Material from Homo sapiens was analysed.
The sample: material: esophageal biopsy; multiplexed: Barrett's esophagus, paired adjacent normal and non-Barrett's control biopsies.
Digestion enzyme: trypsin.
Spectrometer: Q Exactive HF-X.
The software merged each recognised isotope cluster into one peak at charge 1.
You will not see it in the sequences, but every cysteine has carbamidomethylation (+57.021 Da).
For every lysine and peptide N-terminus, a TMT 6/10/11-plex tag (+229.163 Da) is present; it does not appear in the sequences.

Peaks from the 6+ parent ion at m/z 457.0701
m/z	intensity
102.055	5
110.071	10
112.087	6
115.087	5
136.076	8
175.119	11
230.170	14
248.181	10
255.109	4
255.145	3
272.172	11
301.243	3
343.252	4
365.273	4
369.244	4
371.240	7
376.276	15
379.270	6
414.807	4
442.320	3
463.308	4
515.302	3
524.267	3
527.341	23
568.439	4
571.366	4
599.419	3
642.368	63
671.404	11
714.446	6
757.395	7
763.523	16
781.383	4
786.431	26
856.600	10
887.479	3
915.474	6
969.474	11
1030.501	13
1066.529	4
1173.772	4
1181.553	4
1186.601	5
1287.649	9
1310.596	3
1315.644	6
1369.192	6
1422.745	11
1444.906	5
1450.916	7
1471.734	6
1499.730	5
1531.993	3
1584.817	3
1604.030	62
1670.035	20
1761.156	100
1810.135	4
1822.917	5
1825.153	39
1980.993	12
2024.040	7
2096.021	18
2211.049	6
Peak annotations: [(102.055, "E immonium"), (112.087, "R-NH3 immonium"), (175.119, "y1"), (230.170, "tag ion"), (255.145, "y2-NH3"), (272.172, "y2"), (371.240, "y3"), (527.341, "y4"), (642.368, "y5"), (671.404, "b4"), (757.395, "y6"), (786.431, "b5"), (887.479, "a6"), (915.474, "b6"), (969.474, "y8"), (1030.501, "b7"), (1186.601, "b8"), (1287.649, "a9"), (1315.644, "b9"), (1369.192, "parent²⁺"), (1422.745, "y12"), (1471.734, "a11"), (1499.730, "b11"), (1822.917, "y15"), (1980.993, "b15"), (2096.021, "b16"), (2211.049, "b17")]
Candidate sequences:
- RLGDDEDREPSLRPDDDRVPR	confident
Calculated monoisotopic mass: 2736.3742 Da
Explained intensity: 43%
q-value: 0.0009
From protein: Eukaryotic translation initiation factor 3 subunit A (EIF3A, Q14152)
Residues: 939-959
Measured neutral mass: 2736.377 Da
Order not fixed by the main ion series: R1-D4, P10-S11, L12-R13, P14-D15